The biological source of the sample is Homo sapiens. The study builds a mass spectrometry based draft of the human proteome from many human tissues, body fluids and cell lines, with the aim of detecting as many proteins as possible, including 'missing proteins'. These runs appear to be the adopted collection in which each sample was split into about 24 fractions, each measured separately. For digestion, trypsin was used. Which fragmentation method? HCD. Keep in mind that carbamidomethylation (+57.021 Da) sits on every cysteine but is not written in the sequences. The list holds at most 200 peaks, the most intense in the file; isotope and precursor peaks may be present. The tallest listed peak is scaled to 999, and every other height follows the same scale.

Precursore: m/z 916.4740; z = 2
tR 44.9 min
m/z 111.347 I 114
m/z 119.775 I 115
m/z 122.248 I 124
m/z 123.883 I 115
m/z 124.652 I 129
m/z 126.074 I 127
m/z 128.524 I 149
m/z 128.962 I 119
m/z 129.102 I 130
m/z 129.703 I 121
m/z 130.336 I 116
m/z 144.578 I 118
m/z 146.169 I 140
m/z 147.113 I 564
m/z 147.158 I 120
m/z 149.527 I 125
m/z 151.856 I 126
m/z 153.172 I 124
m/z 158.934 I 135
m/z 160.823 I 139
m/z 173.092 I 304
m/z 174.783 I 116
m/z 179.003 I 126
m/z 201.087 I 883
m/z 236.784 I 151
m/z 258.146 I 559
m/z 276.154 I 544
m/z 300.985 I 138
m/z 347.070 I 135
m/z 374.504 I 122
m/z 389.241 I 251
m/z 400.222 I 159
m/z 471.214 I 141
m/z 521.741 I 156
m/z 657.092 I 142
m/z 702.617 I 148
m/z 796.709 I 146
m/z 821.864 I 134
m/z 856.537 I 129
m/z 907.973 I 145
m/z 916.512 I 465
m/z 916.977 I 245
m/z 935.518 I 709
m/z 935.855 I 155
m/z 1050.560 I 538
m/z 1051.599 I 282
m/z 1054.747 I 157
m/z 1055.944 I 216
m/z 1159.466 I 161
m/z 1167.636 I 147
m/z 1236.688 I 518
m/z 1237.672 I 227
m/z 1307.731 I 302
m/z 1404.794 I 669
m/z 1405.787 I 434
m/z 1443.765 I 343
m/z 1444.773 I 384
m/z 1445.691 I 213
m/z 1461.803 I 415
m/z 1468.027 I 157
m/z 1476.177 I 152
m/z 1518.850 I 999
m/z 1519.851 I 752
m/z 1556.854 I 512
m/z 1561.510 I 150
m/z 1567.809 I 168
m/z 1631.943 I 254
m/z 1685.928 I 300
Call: EALGGPAWDYRNIIEK (0.90)
Modifications: none | Elemental formula: C83H126N22O25 | Theoretical neutral mass: 1830.9264 Da | Precursor mass error: +3.8 ppm | Explained intensity: 30% | Bond coverage: 6 of 15 | Taxon: Homo sapiens | Observed mass: 1830.933 Da | Residues whose order the peaks leave open: E1-A2, L3-W8, Y10-I13
Peak labels: 147.113 is y1 +K | 276.154 is y2 +E | 389.241 is y3 +I | 935.518 is y7 | 1050.560 is y8 +D | 201.087 is b2 +EA | 129.102 is y1-H2O | 258.146 is y2-H2O | 1443.765 is y12-H2O | 173.092 is a2 | 907.973 is precursor-NH3++ | 1444.773 is y12-H2O M+1